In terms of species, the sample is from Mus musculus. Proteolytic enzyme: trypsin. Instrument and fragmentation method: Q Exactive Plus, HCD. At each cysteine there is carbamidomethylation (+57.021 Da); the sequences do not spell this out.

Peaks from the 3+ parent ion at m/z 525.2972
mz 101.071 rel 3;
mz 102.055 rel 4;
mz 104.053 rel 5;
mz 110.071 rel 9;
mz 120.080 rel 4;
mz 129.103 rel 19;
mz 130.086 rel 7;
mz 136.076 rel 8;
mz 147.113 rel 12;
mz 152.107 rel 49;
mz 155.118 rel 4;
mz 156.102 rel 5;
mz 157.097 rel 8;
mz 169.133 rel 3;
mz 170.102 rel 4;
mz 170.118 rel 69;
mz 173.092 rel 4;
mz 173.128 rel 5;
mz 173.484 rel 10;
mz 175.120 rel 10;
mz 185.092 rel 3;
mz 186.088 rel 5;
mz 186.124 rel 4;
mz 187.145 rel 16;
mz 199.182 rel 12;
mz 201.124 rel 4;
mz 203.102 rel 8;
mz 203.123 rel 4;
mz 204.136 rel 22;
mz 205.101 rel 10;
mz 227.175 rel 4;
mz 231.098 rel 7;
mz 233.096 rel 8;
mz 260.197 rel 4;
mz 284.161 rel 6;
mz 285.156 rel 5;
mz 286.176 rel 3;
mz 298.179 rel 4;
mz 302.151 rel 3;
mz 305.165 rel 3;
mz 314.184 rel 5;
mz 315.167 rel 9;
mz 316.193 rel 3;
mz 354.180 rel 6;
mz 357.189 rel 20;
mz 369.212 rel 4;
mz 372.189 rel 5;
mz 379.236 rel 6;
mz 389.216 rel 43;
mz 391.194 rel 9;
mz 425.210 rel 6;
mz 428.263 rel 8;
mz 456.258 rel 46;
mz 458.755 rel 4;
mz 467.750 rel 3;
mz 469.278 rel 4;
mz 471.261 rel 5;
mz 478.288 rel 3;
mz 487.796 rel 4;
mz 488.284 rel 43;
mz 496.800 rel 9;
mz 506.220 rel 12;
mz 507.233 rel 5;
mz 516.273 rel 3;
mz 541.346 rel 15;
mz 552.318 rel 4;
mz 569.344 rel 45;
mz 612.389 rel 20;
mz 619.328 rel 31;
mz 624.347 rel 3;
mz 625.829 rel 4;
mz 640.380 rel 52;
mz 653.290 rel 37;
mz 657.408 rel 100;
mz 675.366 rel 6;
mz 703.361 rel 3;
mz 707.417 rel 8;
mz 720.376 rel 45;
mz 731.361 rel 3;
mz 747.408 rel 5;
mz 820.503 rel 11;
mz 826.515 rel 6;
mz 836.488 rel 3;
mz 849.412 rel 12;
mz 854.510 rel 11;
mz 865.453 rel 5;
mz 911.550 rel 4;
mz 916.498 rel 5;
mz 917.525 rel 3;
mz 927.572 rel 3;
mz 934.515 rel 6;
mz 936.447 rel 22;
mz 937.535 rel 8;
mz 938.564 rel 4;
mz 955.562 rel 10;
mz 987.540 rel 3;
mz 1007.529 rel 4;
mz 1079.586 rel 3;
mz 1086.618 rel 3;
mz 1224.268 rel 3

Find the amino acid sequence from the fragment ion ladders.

With a charge of 3+, the precursor at m/z 525.2972 amounts to 1572.870 Da as a neutral molecule.

From a start of water plus a proton (19.018), the y ions read from the C-terminal end:
y1 147.113: +128.095 = K
y2 204.136: +57.023 = G
y4 389.216: +185.080 = a mass that would fit A + N, or G + Q
y5 488.284: +99.068 = V
y6 619.328: +131.044 = M
y7 720.376: +101.048 = T
y? 934.515: +214.139 = a mass that would fit L/I + T
Gap from the last y ion to MH+: 639.36 = a gap of unknown composition

b series, reading in from the N-terminus, initial value a proton (1.007):
b? 357.189: +356.182 = a gap of unknown composition
b? 456.258: +99.069 = V
b? 569.344: +113.086 = L/I
b? 640.380: +71.036 = A
b? 854.510: +214.130 = a mass that would fit L/I + T
b? 955.562: +101.052 = T
b? 1086.618: +131.056 = M

The steps fix [356.182 Da]VLA[214.130 Da]TMV[185.080 Da]GK, where a mass stands for residues that they leave open. Leu and Ile weigh the same, so both are written L.

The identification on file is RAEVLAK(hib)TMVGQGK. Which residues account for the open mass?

The gap of 356.182 is RAE, calculated 356.181.
The gap of 214.130 is K(hib), calculated 214.132.
The gap of 185.080 is GQ, calculated 185.080.
The whole peptide comes to 1572.866 Da, against 1572.870 measured.

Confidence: strong
Peak labels: Q immonium at 101.071; E immonium at 102.055; M immonium at 104.053; y1-18 at 129.103; y1-17 at 130.086; y1 at 147.113; y2-18 at 186.124; y2 at 204.136; int(VGQ) at 285.156; y3-18 at 314.184; y3-17 at 315.167; b3 at 357.189; y4-17 at 372.189; y4 at 389.216; a4 at 428.263; b4 at 456.258; y8-18^2 at 458.755; y8^2 at 467.750; b8-18^2 at 469.278; y5-17 at 471.261; b8^2 at 478.288; y5 at 488.284; a5 at 541.346; b5-17 at 552.318; b5 at 569.344; a6 at 612.389; y6 at 619.328; b6 at 640.380; y7 at 720.376; a7 at 826.515; b7 at 854.510; y8-18 at 916.498; a8 at 927.572; y8 at 934.515; b8 at 955.562; y9-18 at 987.540; b9 at 1086.618